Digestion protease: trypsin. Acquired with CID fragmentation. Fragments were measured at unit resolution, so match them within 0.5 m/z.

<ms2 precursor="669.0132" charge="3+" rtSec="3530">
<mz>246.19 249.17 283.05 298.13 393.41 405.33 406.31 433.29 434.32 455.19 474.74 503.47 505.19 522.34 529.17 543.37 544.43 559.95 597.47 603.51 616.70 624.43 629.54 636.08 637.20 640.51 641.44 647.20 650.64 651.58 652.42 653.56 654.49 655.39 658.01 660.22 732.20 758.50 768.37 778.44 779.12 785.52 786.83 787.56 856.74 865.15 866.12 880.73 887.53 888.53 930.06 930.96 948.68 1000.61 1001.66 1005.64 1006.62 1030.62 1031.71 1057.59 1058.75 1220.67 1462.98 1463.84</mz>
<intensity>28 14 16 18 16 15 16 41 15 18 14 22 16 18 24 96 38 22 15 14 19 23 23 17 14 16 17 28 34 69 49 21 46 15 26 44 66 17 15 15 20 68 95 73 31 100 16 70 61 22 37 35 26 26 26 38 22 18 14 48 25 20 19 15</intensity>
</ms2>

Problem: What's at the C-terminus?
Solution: That is lysine (K).

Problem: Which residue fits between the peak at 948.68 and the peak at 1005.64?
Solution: That is a gap of 56.96, so it matches glycine (G) (residue mass 57.02).

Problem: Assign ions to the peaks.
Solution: 246.19 [y2] | 249.17 [a2] | 393.41 [y7++] | 405.33 [a4] | 433.29 [b4] | 434.32 [b4 iso1] | 474.74 [y8++] | 503.47 [y9++] | 543.37 [y5] | 544.43 [y5 iso1] | 559.95 [y10++] | 624.43 [y11++] | 629.54 [b6] | 732.20 [b13++] | 758.50 [b7] | 768.37 [y7-NH3] | 785.52 [y7] | 786.83 [y14++] | 865.15 [y16++] | 880.73 [b16++] | 887.53 [b8] | 888.53 [b8 iso1] | 930.06 [b17++] | 948.68 [y8] | 1000.61 [b9] | 1005.64 [y9] | 1006.62 [y9 iso1] | 1057.59 [b10] | 1058.75 [b10 iso1] | 1220.67 [b11]

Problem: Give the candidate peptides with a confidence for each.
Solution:
#1 YIGVPVEEIGYNQPAEVK, probability 99%

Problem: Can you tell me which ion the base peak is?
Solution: Assignment for m/z 865.15: y16++, i.e. the last 16 residues (GVPVEEIGYNQPAEVK), charge 2+.

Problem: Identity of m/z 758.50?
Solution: What appears at m/z 758.50 is b7, namely the first 7 residues (YIGVPVE), charge 1+.

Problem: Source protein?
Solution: L-fucose isomerase (SAMN02745229_03250, A0A1M6BYV3, Butyrivibrio fibrisolvens), residues 469 to 486.

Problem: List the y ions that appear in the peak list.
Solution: y2, y5, y7, y8, y9, y10, y11, y14 and y16.